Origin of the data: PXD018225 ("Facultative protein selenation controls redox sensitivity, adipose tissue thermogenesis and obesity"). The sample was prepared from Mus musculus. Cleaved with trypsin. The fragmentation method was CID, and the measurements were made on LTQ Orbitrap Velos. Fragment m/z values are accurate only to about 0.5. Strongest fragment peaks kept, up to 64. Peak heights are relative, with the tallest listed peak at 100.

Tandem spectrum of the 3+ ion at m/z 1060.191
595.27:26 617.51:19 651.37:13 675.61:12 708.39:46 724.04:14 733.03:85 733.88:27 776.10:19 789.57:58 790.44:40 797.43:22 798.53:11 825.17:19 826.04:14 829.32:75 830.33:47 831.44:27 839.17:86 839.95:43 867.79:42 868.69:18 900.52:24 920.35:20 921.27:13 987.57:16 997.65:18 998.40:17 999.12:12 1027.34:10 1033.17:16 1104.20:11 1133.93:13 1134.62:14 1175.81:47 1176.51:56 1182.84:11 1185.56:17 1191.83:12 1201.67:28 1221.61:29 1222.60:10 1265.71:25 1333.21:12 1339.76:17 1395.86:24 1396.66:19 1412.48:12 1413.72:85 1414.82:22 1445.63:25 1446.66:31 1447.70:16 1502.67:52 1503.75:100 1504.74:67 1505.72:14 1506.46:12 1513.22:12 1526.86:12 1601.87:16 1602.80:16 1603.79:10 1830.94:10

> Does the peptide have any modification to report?
Yes, report a TMT 6/10/11-plex tag on the N-terminus and N-ethylmaleimide on C2.

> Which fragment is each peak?
  797.43 y6
  1185.56 y10
  1445.63 y12
  1601.87 y14
  1175.81 y21^2
  829.32 b4
  1027.34 b6
  1221.61 b8
  675.61 b9^2
  733.03 b10^2
  789.57 b11^2
  839.17 b12^2
  867.79 b13^2
  1830.94 b14
  1191.83 b19^2
  1446.66 b10-H2O
  997.65 b15^2 or y8
  1502.67 y13 or b24^2
  798.53 y6 iso1
  830.33 b4 iso1
  1222.60 b8 iso1
  1447.70 b10-H2O iso1
  1602.80 y14 iso1

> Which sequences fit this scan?
[+229.1629]-QC[+125.0477]QDPTGHQDLVGPYSTTVFFISQR - confident